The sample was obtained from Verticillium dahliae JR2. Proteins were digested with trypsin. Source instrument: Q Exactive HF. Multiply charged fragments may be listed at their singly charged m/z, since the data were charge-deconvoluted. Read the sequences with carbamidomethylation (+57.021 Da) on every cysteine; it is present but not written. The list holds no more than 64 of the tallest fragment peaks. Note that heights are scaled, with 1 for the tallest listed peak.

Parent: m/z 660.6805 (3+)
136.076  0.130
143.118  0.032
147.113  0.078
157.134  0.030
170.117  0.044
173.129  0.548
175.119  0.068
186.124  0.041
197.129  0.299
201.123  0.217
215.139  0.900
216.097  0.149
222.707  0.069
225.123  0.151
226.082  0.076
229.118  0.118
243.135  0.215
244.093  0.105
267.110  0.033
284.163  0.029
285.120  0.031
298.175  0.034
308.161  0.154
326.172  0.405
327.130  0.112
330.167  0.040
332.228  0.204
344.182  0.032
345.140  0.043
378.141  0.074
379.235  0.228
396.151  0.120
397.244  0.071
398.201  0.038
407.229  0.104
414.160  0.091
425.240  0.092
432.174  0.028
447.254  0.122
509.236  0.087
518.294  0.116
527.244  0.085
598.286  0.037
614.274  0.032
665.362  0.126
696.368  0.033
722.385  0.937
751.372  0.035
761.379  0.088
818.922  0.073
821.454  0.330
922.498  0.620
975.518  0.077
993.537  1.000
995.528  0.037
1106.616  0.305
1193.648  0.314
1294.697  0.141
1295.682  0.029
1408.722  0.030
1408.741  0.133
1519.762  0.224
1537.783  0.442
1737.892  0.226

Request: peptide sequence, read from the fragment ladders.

Since the precursor at m/z 660.6805 has charge 3+, its neutral mass is 1979.020 Da.

y ions read from the C-terminal end; the starting point is water plus a proton (19.018):
y1 147.113: +128.095 = K
y3 332.228: +185.115 = a gap that fits G + K (order open)
y4 447.254: +115.026 = D
y5 518.294: +71.040 = A
y6 665.362: +147.068 = F
y7 722.385: +57.023 = G
y8 821.454: +99.069 = V
y9 922.498: +101.044 = T
y10 993.537: +71.039 = A
y11 1106.616: +113.079 = L/I
y12 1193.648: +87.032 = S
y13 1294.697: +101.049 = T
y14 1408.741: +114.044 = N
y15 1537.783: +129.042 = E
y17 1737.892: +200.109 = a gap that fits L/I + S, or T + V (order open)
Beyond the last y ion, up to the whole peptide (MH+): 242.13 = a gap that fits E + L/I, or K + N (order open)

Start at 1.007 (a proton) and follow the b series from the N-terminus:
b2 243.135: +242.128 = a gap that fits E + L/I, or K + N (order open)
b3 344.182: +101.047 = T

Given the precursor mass, the b ion at 344.182 and the y ion at 1537.783 break bonds that are 99.07 apart: V

Together the steps give (242.128 Da)TVENTSLATVGFAD(185.115 Da)K, with each open stretch written as its mass. L stands for leucine or isoleucine, which have the same mass.

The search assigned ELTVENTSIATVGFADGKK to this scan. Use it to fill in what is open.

Gap 242.128 -> EL (242.127)
Gap 185.115 -> GK (185.116)
The whole peptide comes to 1979.021 Da, against 1979.020 measured.

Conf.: very high, 99%
Labelled peaks: 147.113 is y1; 173.129 is internal-TV-CO; 186.124 is internal-GK; 201.123 is internal-TV; 215.139 is a2; 216.097 is internal-NT; 225.123 is b2-H2O; 226.082 is internal-EN-H2O; 229.118 is internal-VE; 243.135 is b2; 244.093 is internal-EN; 326.172 is b3-H2O; 327.130 is internal-ENT-H2O; 330.167 is internal-TVE; 332.228 is y3; 344.182 is b3; 345.140 is internal-ENT; 425.240 is b4-H2O; 432.174 is internal-ENTS; 447.254 is y4; 518.294 is y5; 665.362 is y6; 696.368 is y14-NH3²⁺; 722.385 is y7; 818.922 is y16²⁺; 821.454 is y8; 922.498 is y9; 975.518 is y10-H2O; 993.537 is y10; 1106.616 is y11; 1193.648 is y12; 1294.697 is y13; 1408.741 is y14; 1519.762 is y15-H2O; 1537.783 is y15; 1737.892 is y17